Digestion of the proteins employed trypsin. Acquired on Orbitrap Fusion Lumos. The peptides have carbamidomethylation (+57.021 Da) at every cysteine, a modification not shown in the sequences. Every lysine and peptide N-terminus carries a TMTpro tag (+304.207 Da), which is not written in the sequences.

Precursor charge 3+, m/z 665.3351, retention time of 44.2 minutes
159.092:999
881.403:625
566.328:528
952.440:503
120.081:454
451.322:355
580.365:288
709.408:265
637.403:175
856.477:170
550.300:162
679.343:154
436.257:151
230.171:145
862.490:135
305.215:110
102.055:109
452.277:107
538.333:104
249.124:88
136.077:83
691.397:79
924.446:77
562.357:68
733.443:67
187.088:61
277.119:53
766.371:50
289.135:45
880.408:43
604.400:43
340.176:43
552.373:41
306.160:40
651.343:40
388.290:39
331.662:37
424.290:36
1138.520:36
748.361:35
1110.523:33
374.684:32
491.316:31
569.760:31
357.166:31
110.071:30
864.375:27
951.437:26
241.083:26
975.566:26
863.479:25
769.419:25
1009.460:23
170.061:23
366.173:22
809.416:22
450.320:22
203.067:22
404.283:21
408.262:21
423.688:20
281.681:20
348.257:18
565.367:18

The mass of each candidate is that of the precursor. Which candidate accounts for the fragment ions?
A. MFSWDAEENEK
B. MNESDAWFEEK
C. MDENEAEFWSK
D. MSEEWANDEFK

Candidate B, MNESDAWFEEK.

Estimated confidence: almost certain, 99%
Annotation: 451.32 y1 +K | 580.37 y2 +E | 709.41 y3 +E | 856.48 y4 +F | 436.26 b1 +M | 550.30 b2 +N | 679.34 b3 +E | 766.37 b4 +S | 881.40 b5 +D | 952.44 b6 +A | 1138.52 b7 +W | 562.36 y2-H2O | 281.68 y2-H2O(2+) | 691.40 y3-H2O | 748.36 b4-H2O | 864.38 b5-NH3 | 408.26 a1 | 651.34 a3 | 924.45 a6 | 1110.52 a7 | 203.07 internal-SD | 249.12 internal-FE-CO | 277.12 internal-FE | 102.06 imm E | 120.08 imm F | 159.09 imm W | 305.22 tag ion
Likely co-fragmented peptide: VSLEEIYSGCTK/3 at m/z 665.37, with 491.32 b2 | 552.37 y2 | 604.40 b3 | 733.44 b4 | 769.42 y4 | 862.49 b5 | 975.57 b6